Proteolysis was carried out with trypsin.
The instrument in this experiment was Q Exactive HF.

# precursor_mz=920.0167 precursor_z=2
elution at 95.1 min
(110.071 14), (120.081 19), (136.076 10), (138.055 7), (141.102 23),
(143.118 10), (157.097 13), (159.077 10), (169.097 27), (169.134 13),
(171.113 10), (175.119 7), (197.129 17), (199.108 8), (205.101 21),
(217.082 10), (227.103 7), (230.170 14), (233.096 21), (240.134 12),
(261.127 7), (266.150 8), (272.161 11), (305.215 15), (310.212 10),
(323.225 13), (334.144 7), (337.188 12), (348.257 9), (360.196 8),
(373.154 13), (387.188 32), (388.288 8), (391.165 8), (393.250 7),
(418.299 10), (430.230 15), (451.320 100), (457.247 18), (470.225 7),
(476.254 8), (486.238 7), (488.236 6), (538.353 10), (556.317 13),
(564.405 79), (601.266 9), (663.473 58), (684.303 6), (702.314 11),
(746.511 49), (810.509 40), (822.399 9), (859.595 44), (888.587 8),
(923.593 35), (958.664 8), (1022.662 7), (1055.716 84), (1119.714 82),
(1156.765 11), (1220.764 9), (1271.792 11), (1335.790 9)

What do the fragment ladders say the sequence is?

Converting the precursor at m/z 920.0167 (2+) to neutral mass gives 1838.019 Da.

y ladder, starting at 19.018 for water plus a proton, read from the C-terminus:
y1 451.320: +432.302 = K(+304.21)
y2 564.405: +113.085 = L/I
y3 663.473: +99.068 = V
y4 810.509: +147.036 = M(+15.99)
y5 923.593: +113.084 = L/I
y6 1022.662: +99.069 = V
y7 1119.714: +97.052 = P
y8 1220.764: +101.050 = T
y9 1335.790: +115.026 = D
From the end of the y ladder to the whole peptide (MH+): 503.24 = a gap, not read here

With a proton (1.007) as the starting point, the b ladder from the N-terminus reads:
b2 233.096: +232.089 = a gap, perhaps M + T
b3 334.144: +101.048 = T
b4 391.165: +57.021 = G

b 391.165 plus y 1335.790 differs from the neutral mass plus two protons by 113.08 = L/I

From these steps alone: [232.089 Da]TGLDTPVLM[+15.9949]VLK[+304.2071]. L is written for L/I.

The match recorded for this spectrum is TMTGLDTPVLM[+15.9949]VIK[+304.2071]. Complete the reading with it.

Gap 232.089 -> TM (232.088)
Whole peptide: calculated 1838.022 Da, measured 1838.019.

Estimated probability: 99%
Fragment ions: y1 +K[+304.2071] (451.320) | y2 +I (564.405) | y3 +V (663.473) | y4 +M[+15.9949] (810.509) | y5 +L (923.593) | y6 +V (1022.662) | y7 +P (1119.714) | y8 +T (1220.764) | y9 +D (1335.790) | b2 +TM (233.096) | b3 +T (334.144) | b4 +G (391.165) | y4-CH4SO (746.511) | y5-CH4SO (859.595) | y6-CH4SO (958.664) | y7-CH4SO (1055.716) | y8-CH4SO (1156.765) | y9-CH4SO (1271.792) | b4-H2O (373.154) | b5-H2O (486.238) | b6-H2O (601.266) | b7-H2O (702.314) | a2 (205.101) | internal-GL-CO (143.118) | internal-TG (159.077) | internal-PV-CO (169.134) | internal-GL (171.113) | internal-PV (197.129) | internal-TP (199.108) | internal-DT (217.082) | internal-LM[+15.9949] (261.127) | internal-TGL (272.161) | internal-PVL (310.212) | internal-VLM[+15.9949] (360.196) | internal-TGLD (387.188) | internal-PVLM[+15.9949] (457.247) | internal-PVLM[+15.9949]V (556.317) | intact tag (305.215)